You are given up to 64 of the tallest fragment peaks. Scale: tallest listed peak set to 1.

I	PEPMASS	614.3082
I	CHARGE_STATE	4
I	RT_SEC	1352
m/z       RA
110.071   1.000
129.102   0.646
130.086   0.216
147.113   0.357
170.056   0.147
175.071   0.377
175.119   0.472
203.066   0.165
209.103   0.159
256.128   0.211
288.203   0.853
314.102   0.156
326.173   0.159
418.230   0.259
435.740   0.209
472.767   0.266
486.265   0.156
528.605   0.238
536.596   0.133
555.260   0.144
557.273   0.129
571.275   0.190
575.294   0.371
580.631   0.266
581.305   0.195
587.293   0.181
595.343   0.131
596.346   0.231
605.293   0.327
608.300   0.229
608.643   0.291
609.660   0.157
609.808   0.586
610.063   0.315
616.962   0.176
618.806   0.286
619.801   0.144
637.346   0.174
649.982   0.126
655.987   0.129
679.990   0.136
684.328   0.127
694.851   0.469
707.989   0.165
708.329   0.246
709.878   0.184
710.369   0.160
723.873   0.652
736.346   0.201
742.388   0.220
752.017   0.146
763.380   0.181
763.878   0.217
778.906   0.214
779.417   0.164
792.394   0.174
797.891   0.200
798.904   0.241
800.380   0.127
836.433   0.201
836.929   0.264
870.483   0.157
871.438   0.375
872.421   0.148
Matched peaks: 147.11: y1; 418.23: y4; 871.44: y9; 609.81: y12^2; 580.63: y16^3; 575.29: b10^2; 618.81: b11^2; 723.87: b13^2; 792.39: b14^2; 528.61: b14^3; 655.99: b18^3; 129.10: y1-H2O; 130.09: y1-NH3; 610.06: parent-NH3^4; 256.13: internal APS; 110.07: immonium H
Top candidate: ERASLASRYDSPLHSASHAPSSK
Posterior probability: 90%
Calculated mass: 2453.2047 Da
Explained intensity: 37%
Taxon: Mus musculus
Observed mass: 2453.204 Da

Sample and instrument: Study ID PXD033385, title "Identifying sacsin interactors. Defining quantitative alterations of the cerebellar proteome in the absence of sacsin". The study covers Homo sapiens and Mus musculus. Sample details: strain: C57BL/6; material: cerebellum; genotype: wild type; extract: whole tissue lysate (8 M urea); method: Orbitrap Exploris 480. enzyme=trypsin. Fragmentation was carried out by HCD.